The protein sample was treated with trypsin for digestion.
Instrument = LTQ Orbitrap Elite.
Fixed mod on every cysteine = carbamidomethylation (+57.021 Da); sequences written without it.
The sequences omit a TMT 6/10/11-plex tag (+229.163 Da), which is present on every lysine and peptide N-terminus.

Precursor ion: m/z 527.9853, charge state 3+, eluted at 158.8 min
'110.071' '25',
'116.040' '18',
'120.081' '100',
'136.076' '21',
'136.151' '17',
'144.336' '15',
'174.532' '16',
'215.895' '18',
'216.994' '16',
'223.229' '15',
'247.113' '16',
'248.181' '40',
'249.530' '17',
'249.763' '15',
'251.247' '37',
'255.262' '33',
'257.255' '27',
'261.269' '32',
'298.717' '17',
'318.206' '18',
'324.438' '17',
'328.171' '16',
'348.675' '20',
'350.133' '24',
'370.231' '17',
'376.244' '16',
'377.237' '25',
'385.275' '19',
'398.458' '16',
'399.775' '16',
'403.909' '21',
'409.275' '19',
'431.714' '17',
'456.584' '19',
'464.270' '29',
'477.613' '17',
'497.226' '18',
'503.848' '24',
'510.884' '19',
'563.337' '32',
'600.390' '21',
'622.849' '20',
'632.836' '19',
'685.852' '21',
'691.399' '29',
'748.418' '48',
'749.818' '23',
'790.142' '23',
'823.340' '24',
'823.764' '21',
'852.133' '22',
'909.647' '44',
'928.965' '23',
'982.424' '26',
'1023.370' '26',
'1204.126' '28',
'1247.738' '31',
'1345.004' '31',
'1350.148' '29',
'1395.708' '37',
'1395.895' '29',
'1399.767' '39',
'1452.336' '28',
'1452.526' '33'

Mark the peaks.
b1 +F (377.237); b2 +S (464.270); b3 +V (563.337); b4 +Q (691.399); b5 +G (748.418); imm F (120.081)

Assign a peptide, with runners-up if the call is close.
FSVQGFPTIK (prob. 0.95)

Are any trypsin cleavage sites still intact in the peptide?
No.